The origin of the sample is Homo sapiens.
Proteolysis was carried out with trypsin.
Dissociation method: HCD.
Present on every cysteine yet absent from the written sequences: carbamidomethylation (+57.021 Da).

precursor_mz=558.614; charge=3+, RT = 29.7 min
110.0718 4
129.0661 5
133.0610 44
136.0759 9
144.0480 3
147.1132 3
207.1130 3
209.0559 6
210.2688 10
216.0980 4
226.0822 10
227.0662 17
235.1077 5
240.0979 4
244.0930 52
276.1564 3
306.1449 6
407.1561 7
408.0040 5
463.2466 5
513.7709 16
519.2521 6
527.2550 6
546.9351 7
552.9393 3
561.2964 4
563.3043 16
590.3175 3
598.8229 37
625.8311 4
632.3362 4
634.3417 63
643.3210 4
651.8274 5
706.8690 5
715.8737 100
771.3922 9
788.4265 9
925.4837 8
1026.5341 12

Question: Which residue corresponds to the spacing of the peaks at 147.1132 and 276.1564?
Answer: They sit 129.0432 apart, and that matches glutamate (E) (residue mass 129.0426).

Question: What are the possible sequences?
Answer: DQYAAVTHNIREEK
ID confidence: 99%

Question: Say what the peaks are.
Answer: 715.8737 [y12^2] | 634.3417 [y11^2] | 244.0930 [b2] | 598.8229 [y10^2] | 227.0662 [b2-NH3] | 513.7709 [y8^2] | 563.3043 [y9^2] | 1026.5341 [y8] | 226.0822 [b2-H2O] | 136.0759 [Imm-Y] | 788.4265 [y6] | 925.4837 [y7] | 407.1561 [b3] | 306.1449 [internal YAA] | 706.8690 [y12-H2O^2] | 235.1077 [internal YA] | 463.2466 [y7^2] | 216.0980 [a2] | 110.0718 [Imm-H] | 625.8311 [y11-NH3^2] | 561.2964 [y4] | 207.1130 [internal YA-CO] | 147.1132 [y1] | 552.9393 [prec-NH3^3] | 276.1564 [y2]

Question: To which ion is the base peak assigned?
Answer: The identity of the m/z 715.8737 peak is y12^2: the last 12 residues (YAAVTHNIREEK), charge 2+.